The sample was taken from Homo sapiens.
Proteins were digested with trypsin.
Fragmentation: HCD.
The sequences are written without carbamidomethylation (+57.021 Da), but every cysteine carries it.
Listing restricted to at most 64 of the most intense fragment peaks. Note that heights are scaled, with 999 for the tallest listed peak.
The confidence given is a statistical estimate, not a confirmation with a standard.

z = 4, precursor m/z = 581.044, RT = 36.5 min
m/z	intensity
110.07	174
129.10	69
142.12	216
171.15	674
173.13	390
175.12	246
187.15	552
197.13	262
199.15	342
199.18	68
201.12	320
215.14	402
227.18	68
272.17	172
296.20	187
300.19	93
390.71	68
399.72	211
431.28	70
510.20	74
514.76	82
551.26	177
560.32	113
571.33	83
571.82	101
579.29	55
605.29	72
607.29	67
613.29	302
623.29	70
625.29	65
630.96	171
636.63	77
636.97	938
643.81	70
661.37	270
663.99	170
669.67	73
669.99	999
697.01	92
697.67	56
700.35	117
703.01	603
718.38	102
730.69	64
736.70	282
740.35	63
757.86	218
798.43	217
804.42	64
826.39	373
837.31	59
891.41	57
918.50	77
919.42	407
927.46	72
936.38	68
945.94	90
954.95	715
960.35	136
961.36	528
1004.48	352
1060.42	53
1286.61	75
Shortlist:
1) ITVVAGEHN[Deamidated]IEETEHTEQKR (prob. 0.99)
Modifications: deamidation on N9
Calculated monoisotopic mass: 2320.1295 Da
Intensity explained: 78%
Source protein: Coagulation factor IX (F9, P00740)
Species: Homo sapiens
Measured neutral mass: 2320.147 Da
Ions assigned: 175.12 (y1) | 431.28 (y3) | 560.32 (y4) | 661.37 (y5) | 798.43 (y6) | 399.72 (y6^2) | 927.46 (y7) | 514.76 (y8^2) | 1286.61 (y10) | 643.81 (y10^2) | 700.35 (y11^2) | 757.86 (y12^2) | 826.39 (y13^2) | 551.26 (y13^3) | 919.42 (y15^2) | 613.29 (y15^3) | 954.95 (y16^2) | 636.97 (y16^3) | 1004.48 (y17^2) | 669.99 (y17^3) | 703.01 (y18^3) | 736.70 (y19^3) | 215.14 (b2) | 945.94 (b17^2) | 630.96 (b17^3) | 390.71 (y6-18^2) | 197.13 (b2-18) | 296.20 (b3-18) | 187.15 (a2) | 171.15 (internal VV-28) | 173.13 (internal TV-28) | 199.15 (internal VV) | 201.12 (internal TV) | 300.19 (internal TVV) | 110.07 (immonium H)